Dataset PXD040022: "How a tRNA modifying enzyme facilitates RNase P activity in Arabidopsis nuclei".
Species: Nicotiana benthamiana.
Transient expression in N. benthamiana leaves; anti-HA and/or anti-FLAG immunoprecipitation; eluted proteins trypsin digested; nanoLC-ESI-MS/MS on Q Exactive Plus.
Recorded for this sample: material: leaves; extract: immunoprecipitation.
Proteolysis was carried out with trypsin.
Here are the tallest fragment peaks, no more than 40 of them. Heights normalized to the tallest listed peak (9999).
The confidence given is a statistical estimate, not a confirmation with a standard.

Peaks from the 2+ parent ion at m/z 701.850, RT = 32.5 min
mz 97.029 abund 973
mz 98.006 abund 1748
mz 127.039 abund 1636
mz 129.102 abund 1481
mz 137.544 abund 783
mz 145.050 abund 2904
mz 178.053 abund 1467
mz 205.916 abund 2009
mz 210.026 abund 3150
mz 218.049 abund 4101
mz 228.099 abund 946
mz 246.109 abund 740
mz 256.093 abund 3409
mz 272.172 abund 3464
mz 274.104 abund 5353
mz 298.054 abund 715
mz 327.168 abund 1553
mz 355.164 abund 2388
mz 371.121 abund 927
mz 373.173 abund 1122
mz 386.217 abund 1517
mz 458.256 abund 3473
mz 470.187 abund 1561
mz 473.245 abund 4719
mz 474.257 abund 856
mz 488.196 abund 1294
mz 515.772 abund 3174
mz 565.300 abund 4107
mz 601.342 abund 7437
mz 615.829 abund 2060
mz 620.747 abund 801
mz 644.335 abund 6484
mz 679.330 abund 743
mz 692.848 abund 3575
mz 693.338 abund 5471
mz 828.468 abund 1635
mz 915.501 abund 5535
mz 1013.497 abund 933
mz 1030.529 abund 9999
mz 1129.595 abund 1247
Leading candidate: N[Deamidated]GTVDSQVKSNPR
Certainty: secure, 99%
Chemical formula: C56H95N19O23
Calculated mass: 1401.6848 Da
Matched intensity: 75%
Bonds covered: 10 of 12
Observed mass: 1401.685 Da
Order not fixed by the main ion series: Q7-V8, P12-R13
Peaks accounted for: 1030.529 y9, 601.342 y5, 644.335 y12++, 915.501 y8, 693.338 parent-NH3++, 274.104 b3, 473.245 y4, 565.300 y10++, 692.848 parent-H2O++, 458.256 y8++, 272.172 y2, 256.093 b3-H2O, 515.772 y9++, 355.164 b4-H2O, 615.829 y11++, 828.468 y7, 470.187 b5-H2O, 386.217 y3, 488.196 b5, 1129.595 y10, 373.173 b4, 1013.497 y9-NH3, 246.109 a3